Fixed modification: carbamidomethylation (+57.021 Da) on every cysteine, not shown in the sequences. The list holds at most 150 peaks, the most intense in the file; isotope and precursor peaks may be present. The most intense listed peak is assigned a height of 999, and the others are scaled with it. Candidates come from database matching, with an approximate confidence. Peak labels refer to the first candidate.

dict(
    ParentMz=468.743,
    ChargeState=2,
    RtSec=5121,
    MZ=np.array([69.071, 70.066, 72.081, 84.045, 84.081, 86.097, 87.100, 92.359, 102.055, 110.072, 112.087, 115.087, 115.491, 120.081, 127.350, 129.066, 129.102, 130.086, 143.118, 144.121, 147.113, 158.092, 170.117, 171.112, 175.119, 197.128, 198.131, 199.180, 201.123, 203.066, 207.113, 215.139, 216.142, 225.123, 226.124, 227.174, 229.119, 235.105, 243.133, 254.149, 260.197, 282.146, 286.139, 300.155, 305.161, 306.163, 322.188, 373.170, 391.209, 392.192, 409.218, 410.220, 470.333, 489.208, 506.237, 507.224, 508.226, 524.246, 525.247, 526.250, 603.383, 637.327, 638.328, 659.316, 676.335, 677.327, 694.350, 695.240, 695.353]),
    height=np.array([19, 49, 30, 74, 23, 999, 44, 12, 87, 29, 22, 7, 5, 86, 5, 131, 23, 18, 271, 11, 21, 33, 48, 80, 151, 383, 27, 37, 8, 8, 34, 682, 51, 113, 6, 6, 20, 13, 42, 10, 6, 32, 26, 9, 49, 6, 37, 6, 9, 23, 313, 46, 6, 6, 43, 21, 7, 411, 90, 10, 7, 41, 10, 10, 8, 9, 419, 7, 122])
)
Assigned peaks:
86.097  immonium L/I
215.139  a2
694.350  y6
524.246  y4
409.218  y3
143.118  internal IG-CO
175.119  y1
695.353  y6 isotope
225.123  b2-H2O
525.247  y4 isotope
102.055  a1
120.081  immonium F
171.112  internal IG
84.045  immonium E-H2O
216.142  a2 isotope
305.161  y2-NH3
410.220  y3 isotope
87.100  immonium L/I isotope
506.237  y4-H2O
243.133  b2
637.327  y5
322.188  y2
207.113  internal SF-CO
158.092  y1-NH3
282.146  b3-H2O
286.139  internal GLD
392.192  y3-NH3
112.087  immonium R-NH3
507.224  y4-NH3
229.119  internal LD
235.105  internal SF
144.121  internal IG-CO isotope
526.250  y4 2nd isotope
638.328  y5 isotope
391.209  y3-H2O
677.327  y6-NH3
300.155  b3
201.123  internal LD-CO
203.066  internal DS
676.335  y6-H2O
508.226  y4-NH3 isotope
306.163  y2-NH3 isotope
226.124  b2-H2O isotope
373.170  internal GLDS
ID: EIGLDSFR
Assignment confidence: near certain
Modified residues: none
Chemical formula: C41H65N11O14
Calculated monoisotopic mass: 935.4712 Da
Share of listed intensity explained: 83%
Bond coverage: 6 of 7
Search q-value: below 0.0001
Protein match: Beta-glucosidase (GLYMA_08G150400, A0A368UJ31)
Protein positions: 90-97
Species: Glycine max
Order not fixed by the main ion series: E1-I2

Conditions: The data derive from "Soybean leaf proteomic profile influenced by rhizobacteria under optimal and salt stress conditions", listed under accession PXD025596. Derived from Glycine max. Sample details: material: leaf; setting: growth chamber, vermiculite; time: 28 days after planting. The protease used was trypsin. Instrument of acquisition: Q Exactive HF.